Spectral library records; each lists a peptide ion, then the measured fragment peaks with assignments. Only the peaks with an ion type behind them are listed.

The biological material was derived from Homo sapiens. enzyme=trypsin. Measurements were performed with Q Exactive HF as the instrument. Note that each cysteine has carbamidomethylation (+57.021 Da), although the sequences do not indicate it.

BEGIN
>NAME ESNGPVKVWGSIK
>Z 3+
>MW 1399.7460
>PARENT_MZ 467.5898
Product m/z,RelativeIntensity,Ion
102.056,0.112,a1
129.102,1.000,y1-H2O
130.087,0.234,y1-NH3
147.113,0.360,y1
159.092,0.399,immonium W
189.086,0.036,a2
199.072,0.165,b2-H2O
254.149,0.052,int GPV
260.196,0.064,y2
287.157,0.033,y5-NH3++
313.114,0.053,b3-H2O
331.139,0.063,int WGS
370.137,0.119,b4-H2O
386.242,0.061,y4-H2O
404.250,0.389,y4
409.248,0.041,y7++
507.306,0.079,y9++
535.822,0.133,y10++
566.265,0.051,b6-H2O
584.328,0.045,y11-NH3++
590.330,0.378,y5
592.844,0.030,y11++
636.360,0.041,y12++
689.400,0.224,y6
817.487,0.176,y7
916.560,0.042,y8
END
Certainty: 99%

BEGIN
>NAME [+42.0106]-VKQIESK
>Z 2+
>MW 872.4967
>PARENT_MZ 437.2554
Product m/z,RelativeIntensity,Ion
102.056,0.037,immonium E
114.092,0.239,a1
129.102,1.000,y1-H2O
130.086,0.256,y1-NH3
147.113,0.364,y1
216.134,0.124,y2-H2O
234.145,0.715,y2
252.171,0.185,b2-H2O
253.156,0.049,b2-NH3
270.182,0.060,b2
345.176,0.234,y3-H2O
353.182,0.097,int QIE-H2O
358.201,0.034,y6-NH3++
363.186,0.234,y3
371.193,0.047,int QIE
398.240,0.140,b3
428.251,0.120,precursor-H2O++
476.272,0.200,y4
586.315,0.283,y5-H2O
587.299,0.485,y5-NH3
604.331,0.651,y5
732.420,0.099,y6
END
Certainty: 98%

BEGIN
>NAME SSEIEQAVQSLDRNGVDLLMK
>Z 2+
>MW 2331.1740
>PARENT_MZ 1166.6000
Product m/z,RelativeIntensity,Ion
129.103,0.194,y1-H2O
130.086,0.121,y1-NH3
147.113,0.465,y1
175.071,0.108,b2
278.152,1.000,y2
286.104,0.174,b3-H2O
304.113,0.740,b3
391.237,0.407,y3
417.196,0.199,b4
504.323,0.664,y4
745.331,0.434,b7
844.393,0.112,b8
914.947,0.143,b17++
1015.042,0.226,y18++
1045.577,0.475,y9
1157.582,0.163,precursor-H2O++
1360.716,0.401,y12
1471.754,0.172,y13-NH3
1488.804,0.162,y13
1587.840,0.188,y14
1828.840,0.624,b17
END
Certainty: 99%